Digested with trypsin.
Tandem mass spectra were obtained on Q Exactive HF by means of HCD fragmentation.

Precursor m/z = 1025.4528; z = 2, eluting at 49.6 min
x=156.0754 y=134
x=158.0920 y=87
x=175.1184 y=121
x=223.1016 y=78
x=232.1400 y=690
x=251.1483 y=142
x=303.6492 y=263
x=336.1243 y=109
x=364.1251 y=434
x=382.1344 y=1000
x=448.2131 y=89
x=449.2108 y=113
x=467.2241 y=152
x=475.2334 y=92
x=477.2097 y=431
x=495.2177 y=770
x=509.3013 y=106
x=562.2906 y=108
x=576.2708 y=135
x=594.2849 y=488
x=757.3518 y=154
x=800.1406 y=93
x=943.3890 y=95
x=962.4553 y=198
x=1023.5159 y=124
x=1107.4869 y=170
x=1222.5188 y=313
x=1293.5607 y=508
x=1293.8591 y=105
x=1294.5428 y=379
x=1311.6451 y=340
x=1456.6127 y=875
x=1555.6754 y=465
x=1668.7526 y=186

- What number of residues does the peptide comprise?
  A total of 18 residues.

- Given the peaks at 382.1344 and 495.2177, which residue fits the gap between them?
  With a residue mass of 113.0841, leucine or isoleucine (L/I) matches the gap of 113.0833.

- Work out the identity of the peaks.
  175.1184 -> y(1) | 232.1400 -> y(2) | 448.2131 -> y(4) | 1107.4869 -> y(10) | 1222.5188 -> y(11) | 1293.5607 -> y(12) | 1456.6127 -> y(13) | 1555.6754 -> y(14) | 1668.7526 -> y(15) | 382.1344 -> b(3) | 495.2177 -> b(4) | 594.2849 -> b(5) | 757.3518 -> b(6) | 158.0920 -> y(1)-NH3 | 364.1251 -> b(3)-H2O | 477.2097 -> b(4)-H2O | 576.2708 -> b(5)-H2O | 467.2241 -> a(4) | 251.1483 -> internal HL

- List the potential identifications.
  EDHLVYADEESSNITDGR, 99%

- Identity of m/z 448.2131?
  m/z 448.2131, ion y(4), the last 4 residues (TDGR), charge 1+.